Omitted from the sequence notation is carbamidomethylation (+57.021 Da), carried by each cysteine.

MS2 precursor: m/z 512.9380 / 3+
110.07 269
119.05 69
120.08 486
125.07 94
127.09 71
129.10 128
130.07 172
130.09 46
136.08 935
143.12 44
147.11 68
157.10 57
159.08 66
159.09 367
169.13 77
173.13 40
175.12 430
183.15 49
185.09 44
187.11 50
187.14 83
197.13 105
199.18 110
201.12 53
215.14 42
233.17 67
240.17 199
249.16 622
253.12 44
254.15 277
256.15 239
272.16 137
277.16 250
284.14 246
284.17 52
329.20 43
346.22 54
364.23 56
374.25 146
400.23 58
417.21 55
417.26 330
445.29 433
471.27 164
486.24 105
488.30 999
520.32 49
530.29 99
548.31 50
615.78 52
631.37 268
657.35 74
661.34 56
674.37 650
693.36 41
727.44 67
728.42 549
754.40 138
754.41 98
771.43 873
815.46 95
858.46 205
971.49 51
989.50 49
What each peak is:
- y1, 175.12
- y2, 346.22
- y3, 417.26
- y4, 488.30
- y5, 674.37
- y6, 771.43
- y7, 858.46
- y8, 989.50
- b2, 277.16
- b5, 548.31
- y2-NH3, 329.20
- y3-NH3, 400.23
- y4-NH3, 471.27
- y5-NH3, 657.35
- y6-NH3, 754.40
- y8-H2O, 971.49
- b4-H2O, 417.21
- b5-H2O, 530.29
- b6-H2O, 661.34
- a2, 249.16
- a5, 520.32
- internal-SP-CO, 157.10
- internal-GT, 159.08
- internal-SP, 185.09
- internal-TI-CO, 187.14
- internal-TI-H2O, 197.13
- internal-TI, 215.14
- internal-LGT-H2O, 254.15
- internal-PW-CO, 256.15
- internal-LGT, 272.16
- internal-PW, 284.14
- Y immonium, 136.08
- W immonium, 159.09
Putative peptide: YLGTIMSPWAAK[Carbamyl]R
ID confidence: 90%
Other contenders: -
PTMs: carbamylation on K12
Formula: C70H109N19O18S
Precursor mass error: +0.2 ppm
Intensity explained: 66%
Bond coverage: 9 of 12
Order not fixed by the main ion series: Y1-L2, G3-I5

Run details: Origin (species): Enterobacter cloacae. Experimental condition: strain: ATCC 23355; material: cell lysate; extract: streptavidin enrichment of click-labelled proteins. Protease for the digest: trypsin. Run on Q Exactive Plus. The software merged each recognised isotope cluster into one peak at charge 1.